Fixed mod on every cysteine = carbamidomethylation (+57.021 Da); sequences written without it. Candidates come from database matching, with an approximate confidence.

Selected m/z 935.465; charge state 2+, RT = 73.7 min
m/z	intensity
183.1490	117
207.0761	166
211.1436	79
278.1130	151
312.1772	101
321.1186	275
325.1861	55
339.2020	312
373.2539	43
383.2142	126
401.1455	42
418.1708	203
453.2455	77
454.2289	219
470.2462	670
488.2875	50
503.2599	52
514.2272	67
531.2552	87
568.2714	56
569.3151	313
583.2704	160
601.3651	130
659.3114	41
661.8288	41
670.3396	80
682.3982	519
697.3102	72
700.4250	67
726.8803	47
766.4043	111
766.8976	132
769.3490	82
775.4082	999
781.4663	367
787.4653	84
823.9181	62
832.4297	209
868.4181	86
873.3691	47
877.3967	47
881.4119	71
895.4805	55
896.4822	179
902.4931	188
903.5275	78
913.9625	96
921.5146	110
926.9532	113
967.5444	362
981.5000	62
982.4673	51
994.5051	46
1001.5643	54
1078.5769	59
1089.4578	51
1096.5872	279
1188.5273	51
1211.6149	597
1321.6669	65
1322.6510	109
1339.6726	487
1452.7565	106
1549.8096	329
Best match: (carb)-YNPLQDEWVLVSAHR
Confidence: high, 99%
Formula: C84H124N24O25
Theoretical neutral mass: 1868.9169 Da
Matched intensity: 82%
Protein: Galactose-1-phosphate uridylyltransferase (GALT, P07902)
Order not fixed by the main ion series: H14-R15
Assignments: 183.1490: int. PL-CO, 207.0761: b(1), 211.1436: int. PL, 312.1772: y(2), 321.1186: b(2), 325.1861: int. NPL, 339.2020: int. PLQ, 383.2142: y(3), 401.1455: b(3)-NH3, 418.1708: b(3), 453.2455: int. NPLQ, 454.2289: int. PLQD, 470.2462: y(4), 503.2599: a(4), 514.2272: b(4)-NH3, 531.2552: b(4), 569.3151: y(5), 583.2704: int. PLQDE, 659.3114: b(5), 661.8288: y(11)-NH3^2, 670.3396: y(11)^2, 682.3982: y(6), 726.8803: y(12)^2, 766.4043: y(13)-H2O^2, 766.8976: y(13)-NH3^2, 769.3490: int. PLQDEW, 775.4082: y(13)^2, 781.4663: y(7), 823.9181: y(14)-NH3^2, 832.4297: y(14)^2, 926.9532: prec-NH3^2, 967.5444: y(8), 1078.5769: y(9)-H2O, 1089.4578: b(8), 1096.5872: y(9), 1188.5273: b(9), 1211.6149: y(10), 1321.6669: y(11)-H2O, 1322.6510: y(11)-NH3, 1339.6726: y(11), 1452.7565: y(12), 1549.8096: y(13)

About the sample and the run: The biological material was derived from Homo sapiens. Sample conditions: strain: BT-474; material: cultured breast cancer cells; extract: full proteome, hydrophilic strong anion exchange fractionation; fraction: 20. The digesting enzyme was trypsin. Peptides were fragmented with HCD.